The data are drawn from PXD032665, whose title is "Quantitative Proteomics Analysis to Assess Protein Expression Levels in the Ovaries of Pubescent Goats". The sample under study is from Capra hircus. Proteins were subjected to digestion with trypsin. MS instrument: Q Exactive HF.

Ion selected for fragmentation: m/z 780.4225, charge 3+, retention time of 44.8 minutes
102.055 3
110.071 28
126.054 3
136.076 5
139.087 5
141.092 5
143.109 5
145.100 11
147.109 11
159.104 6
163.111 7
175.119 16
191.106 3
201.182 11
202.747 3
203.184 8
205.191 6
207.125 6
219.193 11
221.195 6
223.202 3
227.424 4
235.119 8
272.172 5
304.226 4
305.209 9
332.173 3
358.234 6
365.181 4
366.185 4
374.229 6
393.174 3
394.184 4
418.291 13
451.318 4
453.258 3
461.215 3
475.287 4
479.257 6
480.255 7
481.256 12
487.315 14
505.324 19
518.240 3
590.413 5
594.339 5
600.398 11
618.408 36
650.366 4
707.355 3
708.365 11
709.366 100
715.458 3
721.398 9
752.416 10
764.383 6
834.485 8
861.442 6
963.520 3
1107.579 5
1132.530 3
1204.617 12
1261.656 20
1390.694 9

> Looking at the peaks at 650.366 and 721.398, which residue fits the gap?
The step is 71.032; alanine (A) has residue mass 71.037 and matches it.

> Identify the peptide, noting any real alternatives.
[+304.2054]-LSLPPHEGPGSELAAGALYR (very high)

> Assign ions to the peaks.
102.06 (Imm-E); 110.07 (Imm-H); 136.08 (Imm-Y); 175.12 (y1+); 207.13 (int PH-CO); 235.12 (int PH); 332.17 (int PPH); 418.29 (b1+); 461.22 (int PPHE); 475.29 (b6++); 487.32 (b2-H2O+); 505.32 (b2+); 590.41 (a3+); 600.40 (b3-H2O+); 618.41 (b3+); 650.37 (y6+); 715.46 (b4+); 721.40 (y7+); 764.38 (y15++); 834.49 (y8+); 861.44 (y17++); 963.52 (y9+); 1107.58 (y11+); 1204.62 (y12+); 1261.66 (y13+); 1390.69 (y14+)

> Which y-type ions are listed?
y1, y6, y7, y8, y9, y11, y12, y13, y14, y15 and y17.

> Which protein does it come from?
Dynactin subunit 1 (DCTN1, A0A8C2REF9), residues 1134 to 1153.

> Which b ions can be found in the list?
b1, b2, b3, b4 and b6.

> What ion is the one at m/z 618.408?
The peak at m/z 618.408 belongs to b3+, i.e. the first 3 residues (LSL), charge 1+.